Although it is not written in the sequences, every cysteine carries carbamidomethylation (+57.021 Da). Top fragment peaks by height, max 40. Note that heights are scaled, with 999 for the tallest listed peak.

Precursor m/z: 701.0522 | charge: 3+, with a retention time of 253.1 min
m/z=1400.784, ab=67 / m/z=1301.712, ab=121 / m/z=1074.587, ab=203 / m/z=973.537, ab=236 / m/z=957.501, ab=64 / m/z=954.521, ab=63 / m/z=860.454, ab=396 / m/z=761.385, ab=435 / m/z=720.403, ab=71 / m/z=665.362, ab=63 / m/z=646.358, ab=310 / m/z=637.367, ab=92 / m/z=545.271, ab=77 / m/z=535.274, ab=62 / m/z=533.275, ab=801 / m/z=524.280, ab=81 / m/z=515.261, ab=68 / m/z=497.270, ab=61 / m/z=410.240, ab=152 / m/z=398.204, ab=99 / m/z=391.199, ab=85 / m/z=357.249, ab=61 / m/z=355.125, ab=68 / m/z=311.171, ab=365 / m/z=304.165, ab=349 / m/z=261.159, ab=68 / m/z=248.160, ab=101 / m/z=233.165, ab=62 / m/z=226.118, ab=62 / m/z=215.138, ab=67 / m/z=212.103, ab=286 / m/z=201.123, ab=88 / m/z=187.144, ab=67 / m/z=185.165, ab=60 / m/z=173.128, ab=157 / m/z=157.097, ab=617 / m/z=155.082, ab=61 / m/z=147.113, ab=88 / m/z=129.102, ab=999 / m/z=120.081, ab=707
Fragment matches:
* 120.081 = immonium F
* 129.102 = a1
* 147.113 = y1
* 155.082 = int(PG)
* 157.097 = b1
* 187.144 = int(LT-CO)
* 212.103 = int(PN)
* 215.138 = int(LT)
* 248.160 = y2
* 304.165 = b2
* 311.171 = int(PNV)
* 391.199 = b3
* 398.204 = int(SPNV)
* 410.240 = int(PNVV)
* 515.261 = y5-H2O
* 524.280 = int(PNVVN)
* 533.275 = y5
* 637.367 = int(PNVVNL)
* 646.358 = y6
* 761.385 = y7
* 860.454 = y8
* 973.537 = y9
* 1074.587 = y10
* 1301.712 = y12
* 1400.784 = y13
Potential peptides:
#1 (carb)-IFSPNVVNLTLVDLPGMTK	0.99
Bond coverage: 13 of 18
Species: Homo sapiens

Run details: Material from Homo sapiens was analysed. The proteins had been digested by trypsin. Spectra were acquired by HCD fragmentation.